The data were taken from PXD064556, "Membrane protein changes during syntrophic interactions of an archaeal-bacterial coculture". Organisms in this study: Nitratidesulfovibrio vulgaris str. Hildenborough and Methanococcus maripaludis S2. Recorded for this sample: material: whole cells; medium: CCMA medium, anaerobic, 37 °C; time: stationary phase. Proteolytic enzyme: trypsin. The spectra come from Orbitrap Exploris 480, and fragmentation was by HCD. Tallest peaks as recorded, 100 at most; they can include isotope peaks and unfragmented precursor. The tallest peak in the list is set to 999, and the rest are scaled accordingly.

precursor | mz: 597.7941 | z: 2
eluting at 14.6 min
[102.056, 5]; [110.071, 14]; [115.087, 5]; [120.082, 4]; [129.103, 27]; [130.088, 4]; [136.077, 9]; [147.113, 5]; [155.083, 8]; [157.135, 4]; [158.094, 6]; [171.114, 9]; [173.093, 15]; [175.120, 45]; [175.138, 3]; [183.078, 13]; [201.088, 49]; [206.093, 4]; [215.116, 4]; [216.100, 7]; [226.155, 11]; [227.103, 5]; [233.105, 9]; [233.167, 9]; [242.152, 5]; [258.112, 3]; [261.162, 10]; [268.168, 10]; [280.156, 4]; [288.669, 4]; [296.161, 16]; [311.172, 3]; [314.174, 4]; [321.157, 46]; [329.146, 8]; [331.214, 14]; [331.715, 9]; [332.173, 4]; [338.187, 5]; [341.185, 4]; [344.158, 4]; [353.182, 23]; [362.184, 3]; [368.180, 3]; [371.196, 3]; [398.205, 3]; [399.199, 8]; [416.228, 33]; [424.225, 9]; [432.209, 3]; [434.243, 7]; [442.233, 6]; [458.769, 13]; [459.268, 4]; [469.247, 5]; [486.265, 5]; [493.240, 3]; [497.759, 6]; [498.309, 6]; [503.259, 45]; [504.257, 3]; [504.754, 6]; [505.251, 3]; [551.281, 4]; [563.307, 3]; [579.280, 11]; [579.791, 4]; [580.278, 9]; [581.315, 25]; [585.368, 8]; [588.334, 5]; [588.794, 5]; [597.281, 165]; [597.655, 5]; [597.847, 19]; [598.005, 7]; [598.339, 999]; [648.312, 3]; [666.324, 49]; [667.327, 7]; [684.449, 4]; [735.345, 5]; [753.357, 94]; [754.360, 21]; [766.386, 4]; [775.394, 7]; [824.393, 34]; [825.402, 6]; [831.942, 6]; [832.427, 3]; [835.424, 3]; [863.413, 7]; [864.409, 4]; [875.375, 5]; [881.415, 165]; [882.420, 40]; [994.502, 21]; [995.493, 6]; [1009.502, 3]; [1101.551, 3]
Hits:
1. EAIGASYSPSGR | 99%
PTMs: none; Elemental formula: C50H79N15O19; Calculated mass: 1193.5677 Da; Cleavages seen: 8 of 11; Protein's organism: Nitratidesulfovibrio vulgaris; Neutral mass: 1193.574 Da; Order not fixed by the main ion series: E1-A2, P9-G11
Explained peaks: 102.056 a1 | 136.077 Y immonium | 158.094 y1-NH3 | 171.114 internal IG | 173.093 a2 | 175.120 y1 | 183.078 b2-H2O | 201.088 b2 | 215.116 y2-NH3 | 216.100 internal GAS | 242.152 internal AIG | 296.161 b3-H2O | 314.174 b3 | 329.146 internal SPSG | 353.182 b4-H2O | 368.180 y7-H2O++ | 371.196 b4 | 399.199 y4-NH3 | 416.228 y4 | 424.225 b5-H2O | 432.209 y9-H2O++ | 442.233 b5 | 497.759 y10++ | 503.259 y5 | 588.794 p-H2O++ | 648.312 y6-H2O | 666.324 y6 | 667.327 y6 M+1 | 735.345 y7-H2O | 753.357 y7 | 754.360 y7 M+1 | 824.393 y8 | 825.402 y8 M+1 | 863.413 y9-H2O | 864.409 y9-H2O M+1 | 881.415 y9 | 882.420 y9 M+1 | 994.502 y10